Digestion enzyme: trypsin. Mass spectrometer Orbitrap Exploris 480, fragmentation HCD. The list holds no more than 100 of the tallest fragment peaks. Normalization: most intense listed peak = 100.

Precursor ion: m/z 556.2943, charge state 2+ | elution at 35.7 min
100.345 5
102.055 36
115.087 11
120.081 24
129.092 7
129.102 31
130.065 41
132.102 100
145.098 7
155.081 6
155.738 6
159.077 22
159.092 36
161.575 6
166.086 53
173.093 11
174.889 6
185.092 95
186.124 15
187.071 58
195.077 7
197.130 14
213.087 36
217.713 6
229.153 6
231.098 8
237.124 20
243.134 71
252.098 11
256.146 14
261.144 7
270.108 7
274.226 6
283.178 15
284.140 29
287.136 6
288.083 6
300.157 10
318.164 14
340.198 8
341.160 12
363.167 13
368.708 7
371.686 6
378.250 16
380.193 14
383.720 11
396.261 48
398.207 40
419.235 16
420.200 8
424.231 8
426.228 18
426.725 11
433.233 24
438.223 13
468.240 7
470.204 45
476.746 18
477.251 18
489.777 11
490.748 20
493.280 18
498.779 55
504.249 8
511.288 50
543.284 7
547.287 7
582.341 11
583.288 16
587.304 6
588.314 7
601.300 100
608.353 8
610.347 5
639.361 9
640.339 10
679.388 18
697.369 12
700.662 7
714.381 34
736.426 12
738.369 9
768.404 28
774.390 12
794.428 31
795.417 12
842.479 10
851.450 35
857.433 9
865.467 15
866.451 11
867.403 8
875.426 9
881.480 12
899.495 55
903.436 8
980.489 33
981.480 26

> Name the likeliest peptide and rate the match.
DPGKLPWGEL
Reliability: very strong
Lower-ranked matches: none found

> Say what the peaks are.
102.055 immonium E; 132.102 y1; 155.081 PG internal; 159.077 GE-CO internal; 159.092 immonium W; 185.092 a2; 186.124 GK internal; 187.071 GE internal; 195.077 b2-H2O; 213.087 b2; 243.134 y2-H2O; 252.098 b3-H2O; 256.146 b5²⁺; 261.144 y2; 270.108 b3; 283.178 PGK internal; 284.140 PW internal; 300.157 y3-H2O; 318.164 y3; 341.160 PWG internal; 380.193 b4-H2O; 396.261 PGKL internal; 398.207 b4; 426.228 b8²⁺; 470.204 PWGE internal; 489.777 y9-H2O²⁺; 490.748 b9²⁺; 493.280 b5-H2O; 498.779 y9²⁺; 504.249 y4; 511.288 b5; 547.287 prec-H2O²⁺; 583.288 y5-H2O; 601.300 y5; 714.381 y6; 794.428 b7; 842.479 y7; 851.450 b8; 881.480 y8-H2O; 899.495 y8; 980.489 b9